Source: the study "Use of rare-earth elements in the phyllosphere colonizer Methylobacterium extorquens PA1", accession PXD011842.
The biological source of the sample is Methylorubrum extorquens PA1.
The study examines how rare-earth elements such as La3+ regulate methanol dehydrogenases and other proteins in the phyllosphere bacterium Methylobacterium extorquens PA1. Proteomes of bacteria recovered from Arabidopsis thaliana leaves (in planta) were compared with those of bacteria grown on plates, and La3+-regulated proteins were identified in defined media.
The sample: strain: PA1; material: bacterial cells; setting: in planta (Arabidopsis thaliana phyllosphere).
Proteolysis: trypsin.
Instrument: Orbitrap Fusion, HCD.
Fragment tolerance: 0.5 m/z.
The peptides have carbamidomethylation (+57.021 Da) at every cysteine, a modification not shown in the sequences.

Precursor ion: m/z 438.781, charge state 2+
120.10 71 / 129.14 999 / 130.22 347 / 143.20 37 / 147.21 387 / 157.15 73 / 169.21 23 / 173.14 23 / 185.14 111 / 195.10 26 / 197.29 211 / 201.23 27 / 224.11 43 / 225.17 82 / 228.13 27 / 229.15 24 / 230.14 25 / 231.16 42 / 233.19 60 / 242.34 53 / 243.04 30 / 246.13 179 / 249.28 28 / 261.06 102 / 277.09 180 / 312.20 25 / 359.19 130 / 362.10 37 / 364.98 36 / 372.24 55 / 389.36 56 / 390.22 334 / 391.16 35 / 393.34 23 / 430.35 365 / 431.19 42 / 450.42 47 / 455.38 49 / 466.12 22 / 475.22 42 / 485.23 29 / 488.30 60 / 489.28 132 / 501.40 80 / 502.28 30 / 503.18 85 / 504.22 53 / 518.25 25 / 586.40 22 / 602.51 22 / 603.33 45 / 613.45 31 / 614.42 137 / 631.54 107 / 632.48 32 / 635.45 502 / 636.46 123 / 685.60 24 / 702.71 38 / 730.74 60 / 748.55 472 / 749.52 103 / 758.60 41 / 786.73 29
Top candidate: KLFELVK, 99%
Modifications: none; Molecular formula: C43H73N9O10; Calculated monoisotopic mass: 875.5480 Da; Bond coverage: 6 of 6; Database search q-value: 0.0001; Order not shown by the fragments: none
Marked peaks:
m/z 147.21: y1
m/z 246.13: y2
m/z 359.19: y3
m/z 488.30: y4
m/z 635.45: y5
m/z 748.55: y6
m/z 242.34: b2
m/z 389.36: b3
m/z 518.25: b4
m/z 631.54: b5
m/z 129.14: y1-18
m/z 225.17: b2-17
m/z 372.24: b3-17
m/z 501.40: b4-17
m/z 613.45: b5-18
m/z 614.42: b5-17
m/z 120.10: imm(F)
m/z 502.28: b4-17 isotope
m/z 632.48: b5 isotope
m/z 636.46: y5 isotope
m/z 749.52: y6 isotope